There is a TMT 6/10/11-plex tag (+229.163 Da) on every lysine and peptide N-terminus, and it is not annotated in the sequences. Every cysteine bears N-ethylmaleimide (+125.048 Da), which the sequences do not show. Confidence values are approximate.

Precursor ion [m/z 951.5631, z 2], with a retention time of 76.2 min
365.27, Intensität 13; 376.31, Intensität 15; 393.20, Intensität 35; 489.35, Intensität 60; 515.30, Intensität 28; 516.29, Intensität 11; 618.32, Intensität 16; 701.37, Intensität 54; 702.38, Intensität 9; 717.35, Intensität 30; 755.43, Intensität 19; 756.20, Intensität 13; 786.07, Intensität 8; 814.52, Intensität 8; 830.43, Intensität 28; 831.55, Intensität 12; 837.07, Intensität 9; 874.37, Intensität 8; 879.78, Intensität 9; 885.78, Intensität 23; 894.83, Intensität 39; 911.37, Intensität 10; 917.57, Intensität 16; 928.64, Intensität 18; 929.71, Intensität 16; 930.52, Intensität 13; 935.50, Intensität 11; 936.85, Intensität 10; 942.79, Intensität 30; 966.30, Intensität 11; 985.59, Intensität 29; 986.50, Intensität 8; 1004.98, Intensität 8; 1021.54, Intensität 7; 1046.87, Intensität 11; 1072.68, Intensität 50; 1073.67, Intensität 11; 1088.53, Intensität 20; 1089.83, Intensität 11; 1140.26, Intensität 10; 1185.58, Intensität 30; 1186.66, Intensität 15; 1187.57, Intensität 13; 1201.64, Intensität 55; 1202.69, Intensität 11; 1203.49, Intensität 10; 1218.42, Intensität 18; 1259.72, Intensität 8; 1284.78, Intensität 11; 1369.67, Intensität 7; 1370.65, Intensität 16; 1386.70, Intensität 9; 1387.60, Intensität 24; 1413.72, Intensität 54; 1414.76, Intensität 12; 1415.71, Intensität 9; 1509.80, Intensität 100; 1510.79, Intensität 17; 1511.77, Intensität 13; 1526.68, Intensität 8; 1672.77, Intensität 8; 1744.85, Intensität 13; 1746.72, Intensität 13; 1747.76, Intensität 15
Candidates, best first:
  YPGAVLSGNLPDLK (almost certain, 99%)
PTMs: only the fixed ones
Molecular formula: C82[13C]8H146N18[15N]2O24
Error: +4.7 ppm
Backbone bonds with an ion: 10 of 13
Species: Mus musculus
Ion assignments:
mz,ion
1509.80,y13
489.35,y2
1201.64,b10
1413.72,b12
701.37,y4
1072.68,y8
393.20,b1
717.35,b5
942.79,prec-H2O++
1185.58,y9
985.59,y7
830.43,b6
1088.53,b9
755.43,y13++
928.64,y6
1510.79,y13 M+1
618.32,b4
917.57,b7
1186.66,y9 M+1
376.31,y1
365.27,a1
1414.76,b12 M+1
831.55,b6 M+1
1073.67,y8 M+1
1202.69,b10 M+1
1284.78,y10
702.38,y4 M+1
1526.68,b13
814.52,y5
986.50,y7 M+1

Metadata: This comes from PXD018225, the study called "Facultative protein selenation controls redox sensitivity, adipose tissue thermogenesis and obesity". Derived from Mus musculus. Tissue homogenized with TCEP and iodoacetamide or NEM alkylation, LysC/trypsin digestion, C18 SPE; nanoLC C18 180 min gradient, data-dependent MS/MS on Orbitrap (Fusion/Velos), some experiments with TMT SPS-MS3 quantitation. The sample was digested using trypsin. Note that the data were acquired on LTQ Orbitrap Velos with CID fragmentation. Fragment masses are of low resolution, good to about 0.5 m/z.